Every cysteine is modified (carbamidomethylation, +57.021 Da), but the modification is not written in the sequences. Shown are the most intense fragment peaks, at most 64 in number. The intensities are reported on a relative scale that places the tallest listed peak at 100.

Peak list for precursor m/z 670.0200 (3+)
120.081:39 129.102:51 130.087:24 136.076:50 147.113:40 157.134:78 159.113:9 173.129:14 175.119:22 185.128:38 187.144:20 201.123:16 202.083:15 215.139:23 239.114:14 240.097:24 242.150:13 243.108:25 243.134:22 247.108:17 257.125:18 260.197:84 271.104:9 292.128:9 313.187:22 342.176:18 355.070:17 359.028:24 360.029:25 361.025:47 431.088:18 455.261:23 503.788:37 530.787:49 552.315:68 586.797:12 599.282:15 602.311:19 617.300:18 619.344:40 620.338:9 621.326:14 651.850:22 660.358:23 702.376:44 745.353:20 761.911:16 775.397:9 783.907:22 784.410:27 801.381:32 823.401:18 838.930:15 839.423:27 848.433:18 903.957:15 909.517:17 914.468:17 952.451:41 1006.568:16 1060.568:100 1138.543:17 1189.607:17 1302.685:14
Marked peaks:
  120.08 immonium F
  129.10 y(1)-H2O
  130.09 y(1)-NH3
  136.08 immonium Y
  147.11 y(1)
  157.13 a(2)
  185.13 b(2)
  187.14 int TL-CO
  215.14 int TL
  242.15 int LQ
  243.13 int LE
  257.13 int QQ
  260.20 y(2)
  292.13 int QY
  313.19 b(3)
  530.79 y(9)++
  586.80 y(10)-NH3++
  619.34 y(5)
  651.85 y(11)++
  702.38 y(12)++
  775.40 y(13)-NH3++
  783.91 y(13)++
  784.41 y(13)++ M+1
  838.93 y(14)-H2O++
  839.42 y(14)-NH3++
  1060.57 y(9)
  1189.61 y(10)
  1302.69 y(11)
Possible sequences:
1) ALQQYTLEPSEKPFDLK via the M+1 peak, probability 0.90
Modified residues: none
Formula: C92H143N21O29
Matched intensity: 55%
From protein: Coatomer subunit gamma-1 (COPG1, Q9Y678)
Residues the ladder does not order: A1-L2, P9-K12, P13-D15

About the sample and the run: The sample was obtained from Homo sapiens. The digesting enzyme was trypsin. The spectra were recorded with HCD fragmentation.